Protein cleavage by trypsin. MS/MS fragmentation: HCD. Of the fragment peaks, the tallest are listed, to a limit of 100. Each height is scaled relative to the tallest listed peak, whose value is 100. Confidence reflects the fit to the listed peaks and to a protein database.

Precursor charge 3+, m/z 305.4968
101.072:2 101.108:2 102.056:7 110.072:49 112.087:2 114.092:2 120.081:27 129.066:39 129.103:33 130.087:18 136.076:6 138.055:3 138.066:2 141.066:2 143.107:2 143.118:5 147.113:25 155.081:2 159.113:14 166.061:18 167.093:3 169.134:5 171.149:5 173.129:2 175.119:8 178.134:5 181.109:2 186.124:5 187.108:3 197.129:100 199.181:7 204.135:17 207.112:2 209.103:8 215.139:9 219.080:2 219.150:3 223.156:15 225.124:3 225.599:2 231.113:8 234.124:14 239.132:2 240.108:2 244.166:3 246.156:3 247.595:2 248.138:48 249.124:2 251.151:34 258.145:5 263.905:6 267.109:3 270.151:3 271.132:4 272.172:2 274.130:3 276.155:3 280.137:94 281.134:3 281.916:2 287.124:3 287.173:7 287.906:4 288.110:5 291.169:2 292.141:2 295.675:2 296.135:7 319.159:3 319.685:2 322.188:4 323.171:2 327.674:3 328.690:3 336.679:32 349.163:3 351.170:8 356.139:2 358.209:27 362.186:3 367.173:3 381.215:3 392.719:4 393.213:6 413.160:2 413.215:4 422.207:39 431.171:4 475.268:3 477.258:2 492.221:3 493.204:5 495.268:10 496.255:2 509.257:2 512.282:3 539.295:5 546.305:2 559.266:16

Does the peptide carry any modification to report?
Yes. Present: oxidation on M6.

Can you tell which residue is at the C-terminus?
Lysine (K)

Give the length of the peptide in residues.
The peptide has 8 residues.

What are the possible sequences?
{"EILHAM[Oxidation]GK": "99%"}

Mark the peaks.
  101.108 imm. K
  102.056 a1
  110.072 imm. H
  129.103 y1-H2O
  130.087 y1-NH3
  147.113 y1
  186.124 y2-H2O
  187.108 y2-NH3
  204.135 y2
  215.139 a2
  225.124 b2-H2O
  248.138 y5-CH4SO++
  280.137 y5++
  287.173 y3-CH4SO
  322.188 internal LHA
  336.679 y6++
  351.170 y3
  356.139 internal HAM[Oxidation]
  358.209 y4-CH4SO
  413.160 internal HAM[Oxidation]G
  422.207 y4
  475.268 b4-H2O
  495.268 y5-CH4SO
  546.305 b5-H2O
  559.266 y5